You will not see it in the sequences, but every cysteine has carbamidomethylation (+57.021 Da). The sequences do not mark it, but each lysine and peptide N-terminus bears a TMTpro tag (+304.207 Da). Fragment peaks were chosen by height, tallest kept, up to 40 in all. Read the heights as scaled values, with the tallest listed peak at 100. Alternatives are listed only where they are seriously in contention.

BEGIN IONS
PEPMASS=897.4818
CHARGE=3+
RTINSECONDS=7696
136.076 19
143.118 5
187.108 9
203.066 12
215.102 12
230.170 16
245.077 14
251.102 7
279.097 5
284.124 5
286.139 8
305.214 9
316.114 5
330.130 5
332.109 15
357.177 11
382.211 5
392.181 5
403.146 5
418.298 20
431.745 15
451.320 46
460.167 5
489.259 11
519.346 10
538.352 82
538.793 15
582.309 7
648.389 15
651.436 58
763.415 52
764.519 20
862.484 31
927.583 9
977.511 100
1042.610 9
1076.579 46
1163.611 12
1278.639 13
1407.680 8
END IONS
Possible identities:
  LTEDVDVSDEAGLDYLLSK - very strong
Modifications: only the fixed ones
Elemental formula: C106[13C]14H194N22[15N]4O42
Cleavages seen: 16 of 18
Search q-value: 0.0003
Source protein: Synemin (SYNM, O15061)
Location: 692-710
Precursor neutral mass: 2689.424 Da
Residues whose order the peaks leave open: A11-L13
Peak assignments: Imm-Y 136.076, internal-VS 187.108, internal-SD 203.066, internal-DV 215.102, internal-ED 245.077, internal-DY-CO 251.102, internal-DY 279.097, internal-GLD 286.139, cleaved tag 305.214, internal-DEA 316.114, internal-DVD 330.130, internal-SDE 332.109, internal-AGLD 357.177, internal-LDY 392.181, internal-SDEA 403.146, b1 418.298, y1 451.320, b2 519.346, y2 538.352, b3 648.389, y3 651.436, b4 763.415, y4 764.519, b5 862.484, y5 927.583, b6 977.511, y6 1042.610, b7 1076.579, b8 1163.611, b9 1278.639, b10 1407.680

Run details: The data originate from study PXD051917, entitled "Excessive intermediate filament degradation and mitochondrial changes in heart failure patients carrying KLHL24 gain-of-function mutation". Sample organism: Homo sapiens. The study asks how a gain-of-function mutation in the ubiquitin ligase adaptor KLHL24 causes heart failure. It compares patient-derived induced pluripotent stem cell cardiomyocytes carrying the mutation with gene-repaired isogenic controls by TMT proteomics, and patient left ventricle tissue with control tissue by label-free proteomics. Proteins were proteolysed with trypsin. These are HCD spectra acquired on Orbitrap Exploris 480.